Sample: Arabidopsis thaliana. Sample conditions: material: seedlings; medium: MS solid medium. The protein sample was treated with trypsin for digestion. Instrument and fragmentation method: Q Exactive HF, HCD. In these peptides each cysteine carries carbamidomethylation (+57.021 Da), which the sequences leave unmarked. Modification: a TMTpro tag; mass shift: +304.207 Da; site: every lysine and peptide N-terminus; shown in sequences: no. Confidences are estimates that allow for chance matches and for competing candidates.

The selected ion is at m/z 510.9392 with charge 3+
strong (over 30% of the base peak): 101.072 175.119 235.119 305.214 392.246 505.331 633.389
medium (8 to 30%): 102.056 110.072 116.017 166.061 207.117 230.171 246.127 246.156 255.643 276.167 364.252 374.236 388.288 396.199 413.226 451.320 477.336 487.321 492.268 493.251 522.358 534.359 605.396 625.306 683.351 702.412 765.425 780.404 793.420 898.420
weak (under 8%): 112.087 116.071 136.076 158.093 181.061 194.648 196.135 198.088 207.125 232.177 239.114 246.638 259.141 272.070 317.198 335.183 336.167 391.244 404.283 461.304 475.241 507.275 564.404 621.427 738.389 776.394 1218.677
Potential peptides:
1) SLQCIDPHTR (confidence 0.99)
Share of listed intensity explained: 69%
Cleavages seen: 9 of 9
Stretches of unproven order: none
Peak annotations: 101.07: imm(Q); 110.07: imm(H); 112.09: imm(R-NH3); 158.09: y1-NH3; 175.12: y1; 207.12: y3++; 207.13: int. PH-CO; 235.12: int. PH; 239.11: int. HT; 246.64: y4-H2O++; 255.64: y4++; 259.14: y2-NH3; 276.17: y2; 305.21: tag ion; 336.17: int. PHT; 364.25: a1; 392.25: b1; 396.20: y3-NH3; 413.23: y3; 477.34: a2; 487.32: b2-H2O; 492.27: y4-H2O; 493.25: y4-NH3; 505.33: b2; 605.40: a3; 625.31: y5; 633.39: b3; 738.39: y6; 765.43: a4; 776.39: b4-NH3; 793.42: b4; 898.42: y7